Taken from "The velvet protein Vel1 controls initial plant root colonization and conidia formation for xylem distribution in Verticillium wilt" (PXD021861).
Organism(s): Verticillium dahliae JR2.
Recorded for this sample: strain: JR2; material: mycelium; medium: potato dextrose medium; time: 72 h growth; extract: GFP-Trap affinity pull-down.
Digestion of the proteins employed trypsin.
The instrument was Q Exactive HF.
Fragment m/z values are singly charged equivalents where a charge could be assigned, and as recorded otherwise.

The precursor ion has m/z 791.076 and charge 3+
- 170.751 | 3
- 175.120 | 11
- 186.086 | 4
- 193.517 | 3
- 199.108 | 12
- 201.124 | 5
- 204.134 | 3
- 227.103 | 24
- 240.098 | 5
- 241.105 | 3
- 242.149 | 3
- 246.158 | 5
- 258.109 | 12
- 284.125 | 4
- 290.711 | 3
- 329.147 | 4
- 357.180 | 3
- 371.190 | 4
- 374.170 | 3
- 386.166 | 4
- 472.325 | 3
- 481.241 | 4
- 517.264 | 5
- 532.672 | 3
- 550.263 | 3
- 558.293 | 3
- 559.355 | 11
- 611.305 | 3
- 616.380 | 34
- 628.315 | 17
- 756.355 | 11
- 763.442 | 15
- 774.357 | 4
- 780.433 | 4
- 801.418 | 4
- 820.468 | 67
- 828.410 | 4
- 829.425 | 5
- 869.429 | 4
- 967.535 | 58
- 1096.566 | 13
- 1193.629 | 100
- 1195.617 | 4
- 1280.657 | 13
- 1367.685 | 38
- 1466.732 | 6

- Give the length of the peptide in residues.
  Its length is 24 residues.

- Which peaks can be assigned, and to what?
  y(1) = 175.120; y(2) = 246.158; y(4) = 472.325; y(5) = 559.355; y(6) = 616.380; y(7) = 763.442; y(8) = 820.468; y(9) = 967.535; y(10) = 1096.566; y(11) = 1193.629; y(12) = 1280.657; y(13) = 1367.685; b(6) = 517.264; b(3)-H2O = 258.109; b(4)-H2O = 329.147; b(5)-H2O = 386.166; b(9)-H2O = 774.357; internal PE-CO = 199.108; internal IS = 201.124; internal PE = 227.103; internal AGI = 242.149; internal VSSP = 371.190; internal PEF = 374.170

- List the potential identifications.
  SSTAGISSTIVSSPEFGFGSLIAR (99%)